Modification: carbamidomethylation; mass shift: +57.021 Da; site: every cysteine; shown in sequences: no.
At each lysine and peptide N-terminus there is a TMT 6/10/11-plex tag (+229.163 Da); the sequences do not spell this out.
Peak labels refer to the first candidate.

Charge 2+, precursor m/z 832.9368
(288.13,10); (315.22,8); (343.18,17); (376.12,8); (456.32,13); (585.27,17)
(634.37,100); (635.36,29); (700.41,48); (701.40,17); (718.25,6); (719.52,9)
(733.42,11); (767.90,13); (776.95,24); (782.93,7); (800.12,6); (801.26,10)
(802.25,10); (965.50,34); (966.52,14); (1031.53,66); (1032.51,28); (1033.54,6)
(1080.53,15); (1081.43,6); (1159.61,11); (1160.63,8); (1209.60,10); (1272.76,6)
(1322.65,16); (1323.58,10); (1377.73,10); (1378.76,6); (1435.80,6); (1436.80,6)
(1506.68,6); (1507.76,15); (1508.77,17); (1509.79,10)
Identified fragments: y6 at 634.37, b7 at 1031.53, b4 at 700.41, y9 at 965.50, y6 iso1 at 635.36, b7 iso1 at 1032.51, b1 at 343.18, b4 iso1 at 701.40, b3 at 585.27, y12 at 1322.65, y10 at 1080.53, y9 iso1 at 966.52, b2 at 456.32, b9 at 1159.61, y11 at 1209.60, y12 iso1 at 1323.58, y3-NH3 at 376.12, a1 at 315.22, b9 iso1 at 1160.63, y10 iso1 at 1081.43, b10 at 1272.76
Assignment: LLEDESDAGIAFR [very strong]
Formula: C70[13C]4H118N17[15N]O25
Monoisotopic mass: 1663.8620 Da
Backbone bonds with an ion: 7 of 12
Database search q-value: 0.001
Source protein: DNA polymerase delta subunit 3 (PECAL_3P08270, A0A8J2WX15)
Protein's organism: Pelagomonas calceolata

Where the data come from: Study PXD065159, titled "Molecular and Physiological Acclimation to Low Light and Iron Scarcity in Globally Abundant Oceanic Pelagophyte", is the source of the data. The analysed material came from Pelagomonas calceolata. The sample: strain: CCMP1756; material: cells; medium: Aquil synthetic seawater; mixed conditions: iron replete, deplete and resupply at high and low light, day and night, plus pooled reference; fraction: 3. The protein sample was treated with trypsin for digestion. Instrument and fragmentation method: LTQ Orbitrap Velos, CID. Fragment m/z values are accurate only to about 0.5.